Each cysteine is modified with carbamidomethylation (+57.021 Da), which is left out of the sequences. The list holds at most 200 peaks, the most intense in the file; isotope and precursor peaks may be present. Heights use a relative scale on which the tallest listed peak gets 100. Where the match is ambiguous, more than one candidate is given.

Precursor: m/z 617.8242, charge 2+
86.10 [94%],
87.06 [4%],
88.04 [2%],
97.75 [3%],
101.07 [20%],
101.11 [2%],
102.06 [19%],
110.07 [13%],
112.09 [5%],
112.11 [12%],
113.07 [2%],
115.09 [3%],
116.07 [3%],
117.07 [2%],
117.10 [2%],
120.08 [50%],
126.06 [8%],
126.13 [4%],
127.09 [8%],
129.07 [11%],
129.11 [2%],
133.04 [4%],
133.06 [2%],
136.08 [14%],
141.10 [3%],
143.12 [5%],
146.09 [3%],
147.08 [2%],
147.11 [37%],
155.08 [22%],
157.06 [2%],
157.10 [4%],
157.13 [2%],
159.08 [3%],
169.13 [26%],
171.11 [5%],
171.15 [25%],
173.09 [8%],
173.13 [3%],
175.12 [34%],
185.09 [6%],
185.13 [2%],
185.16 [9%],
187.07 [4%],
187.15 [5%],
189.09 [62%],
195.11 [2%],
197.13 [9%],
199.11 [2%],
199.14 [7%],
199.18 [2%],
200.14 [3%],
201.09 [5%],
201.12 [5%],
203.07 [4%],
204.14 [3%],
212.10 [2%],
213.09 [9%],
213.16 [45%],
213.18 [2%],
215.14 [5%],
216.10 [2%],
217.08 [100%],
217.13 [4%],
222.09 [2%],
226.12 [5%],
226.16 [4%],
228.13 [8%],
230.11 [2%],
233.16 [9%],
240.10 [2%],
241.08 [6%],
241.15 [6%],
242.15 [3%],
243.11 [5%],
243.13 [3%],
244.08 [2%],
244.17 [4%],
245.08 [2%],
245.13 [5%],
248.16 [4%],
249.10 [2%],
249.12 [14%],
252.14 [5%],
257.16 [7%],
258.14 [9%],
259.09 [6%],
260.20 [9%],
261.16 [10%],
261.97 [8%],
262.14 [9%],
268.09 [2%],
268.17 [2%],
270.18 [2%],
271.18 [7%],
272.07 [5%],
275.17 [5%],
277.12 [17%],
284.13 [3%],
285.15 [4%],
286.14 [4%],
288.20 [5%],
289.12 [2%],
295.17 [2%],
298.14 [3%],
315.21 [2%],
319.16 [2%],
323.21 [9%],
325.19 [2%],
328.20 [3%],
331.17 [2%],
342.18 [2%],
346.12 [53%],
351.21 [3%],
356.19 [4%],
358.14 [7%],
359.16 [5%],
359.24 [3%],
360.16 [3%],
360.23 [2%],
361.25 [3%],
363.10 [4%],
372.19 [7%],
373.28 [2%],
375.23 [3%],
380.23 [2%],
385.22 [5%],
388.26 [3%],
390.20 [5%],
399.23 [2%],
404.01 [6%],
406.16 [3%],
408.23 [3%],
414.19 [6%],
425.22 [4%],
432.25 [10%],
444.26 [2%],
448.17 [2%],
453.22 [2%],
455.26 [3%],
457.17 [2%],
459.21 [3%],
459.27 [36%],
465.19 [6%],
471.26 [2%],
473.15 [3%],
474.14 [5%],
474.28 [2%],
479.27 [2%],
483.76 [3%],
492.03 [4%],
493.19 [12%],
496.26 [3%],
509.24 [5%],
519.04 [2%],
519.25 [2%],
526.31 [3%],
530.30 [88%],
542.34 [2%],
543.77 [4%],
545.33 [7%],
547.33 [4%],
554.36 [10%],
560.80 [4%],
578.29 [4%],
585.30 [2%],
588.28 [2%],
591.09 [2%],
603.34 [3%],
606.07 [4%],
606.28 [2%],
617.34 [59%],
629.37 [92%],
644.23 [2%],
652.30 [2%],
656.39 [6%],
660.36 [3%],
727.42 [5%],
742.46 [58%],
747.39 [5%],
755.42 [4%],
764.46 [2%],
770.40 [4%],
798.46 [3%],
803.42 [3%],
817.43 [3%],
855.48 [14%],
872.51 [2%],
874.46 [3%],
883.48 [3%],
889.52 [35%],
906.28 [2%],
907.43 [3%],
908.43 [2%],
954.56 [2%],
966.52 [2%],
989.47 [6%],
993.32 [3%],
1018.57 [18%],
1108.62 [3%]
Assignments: y(1) +R 175.12, y(2) +L 288.20, y(4) +GN 459.27, y(5) +A 530.30, y(6) +V 629.37, y(7) +L 742.46, y(8) +F 889.52, y(9) +E 1018.57, b(2) +SE 217.08, b(3) +E 346.12, b(4) +F 493.19, b(5) +L 606.28, y(2)-NH3 271.18, y(3)-NH3 385.22, a(2) 189.09, internal AG-CO 101.07, internal AG 129.07, internal VA-CO 143.12, internal VA 171.11, internal LV-CO 185.16, internal NL-CO 200.14, internal LV 213.16, internal NL 228.13, internal FL-CO 233.16, internal EE-H2O 241.08, internal AGN 243.11, internal EF-CO 249.12, internal EE 259.09, internal FL 261.16, internal EF 277.12, internal VAGN 342.18, internal AGNL 356.19, internal EFL-H2O 372.19, internal EFL 390.20, internal EEF 406.16, imm L/I 86.10, imm N 87.06, imm E 102.06, imm R-NH3 112.09, imm F 120.08
Peptide: SEEFLVAGNLR, 0.99
Modified residues: none | Monoisotopic mass: 1233.6354 Da | Mass error: -1.2 ppm | Observed mass: 1233.634 Da | Order taken from the database: S1-E2, G8-N9

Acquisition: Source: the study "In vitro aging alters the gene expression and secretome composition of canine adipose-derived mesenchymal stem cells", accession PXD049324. Organism(s): Canis lupus familiaris. Recorded for this sample: strain: adipose-derived mesenchymal stem cells; material: secretome (conditioned culture medium); health: healthy donor; medium: serum-free DMEM low glucose, 48 h; extract: TCA/deoxycholate protein precipitation, trypsin digest. Protein digestion was performed with trypsin. These spectra were measured on Q Exactive Plus.